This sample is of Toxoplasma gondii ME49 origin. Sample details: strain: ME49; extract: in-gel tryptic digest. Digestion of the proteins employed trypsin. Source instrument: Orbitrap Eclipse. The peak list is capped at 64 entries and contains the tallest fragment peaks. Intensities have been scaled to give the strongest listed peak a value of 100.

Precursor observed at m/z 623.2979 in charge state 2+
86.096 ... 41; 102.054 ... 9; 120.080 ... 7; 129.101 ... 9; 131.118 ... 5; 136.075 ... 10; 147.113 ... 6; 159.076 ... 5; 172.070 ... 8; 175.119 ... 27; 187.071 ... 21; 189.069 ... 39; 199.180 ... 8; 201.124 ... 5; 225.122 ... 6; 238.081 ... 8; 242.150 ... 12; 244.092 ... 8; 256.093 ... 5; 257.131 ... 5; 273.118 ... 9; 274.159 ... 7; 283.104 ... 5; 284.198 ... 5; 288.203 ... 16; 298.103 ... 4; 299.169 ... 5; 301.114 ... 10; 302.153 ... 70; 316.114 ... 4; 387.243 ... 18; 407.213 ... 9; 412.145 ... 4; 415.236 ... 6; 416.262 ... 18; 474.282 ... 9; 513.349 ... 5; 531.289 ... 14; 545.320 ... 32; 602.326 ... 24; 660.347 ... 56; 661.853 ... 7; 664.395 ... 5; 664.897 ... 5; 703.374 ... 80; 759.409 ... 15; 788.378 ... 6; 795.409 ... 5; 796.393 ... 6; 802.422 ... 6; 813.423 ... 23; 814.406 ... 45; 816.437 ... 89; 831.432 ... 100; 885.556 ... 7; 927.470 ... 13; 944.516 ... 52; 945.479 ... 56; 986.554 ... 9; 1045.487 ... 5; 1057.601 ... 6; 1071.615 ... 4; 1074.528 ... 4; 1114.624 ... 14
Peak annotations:
86.096 → L/I immonium
102.054 → E immonium
172.070 → b3
175.119 → y1
244.092 → internal GGE
273.118 → a4
283.104 → b4-H2O
288.203 → y2
298.103 → internal GEE-H2O
301.114 → b4
316.114 → internal GEE
412.145 → b5-H2O
474.282 → y3
545.320 → y4
660.347 → y5
759.409 → y6
816.437 → y7
927.470 → y8-H2O
945.479 → y8
1074.528 → y9
Peptide candidates:
1) GGGEEGVDAWLR [99%]
Elemental formula: C53H80N16O19
Theoretical neutral mass: 1244.5786 Da
Share of listed intensity explained: 37%
Cleavages seen: 9 of 11